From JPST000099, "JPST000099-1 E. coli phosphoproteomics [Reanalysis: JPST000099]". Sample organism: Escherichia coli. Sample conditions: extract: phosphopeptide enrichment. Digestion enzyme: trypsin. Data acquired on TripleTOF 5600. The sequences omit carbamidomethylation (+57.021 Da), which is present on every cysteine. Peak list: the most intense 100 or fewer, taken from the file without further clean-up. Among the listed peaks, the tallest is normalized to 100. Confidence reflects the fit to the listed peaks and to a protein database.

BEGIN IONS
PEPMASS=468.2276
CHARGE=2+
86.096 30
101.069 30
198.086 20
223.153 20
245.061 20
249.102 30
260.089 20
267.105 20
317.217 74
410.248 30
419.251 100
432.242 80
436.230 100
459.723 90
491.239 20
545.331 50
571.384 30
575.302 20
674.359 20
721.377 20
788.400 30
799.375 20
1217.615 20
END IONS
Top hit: M[Oxidation]NELDGIK
Confidence: 0.99
Next best: n/a
Monoisotopic mass: 934.4430 Da
From protein: Transaldolase A (talA, P0A869)
Measured neutral mass: 934.441 Da
Order taken from the database: G6-K8
Peaks accounted for: 317.22 y3, 432.24 y4, 545.33 y5, 674.36 y6, 788.40 y7, 198.09 b2-CH4SO, 245.06 b2-NH3, 436.23 p-CH4SO(2+), 459.72 p-NH3(2+), 86.10 imm L/I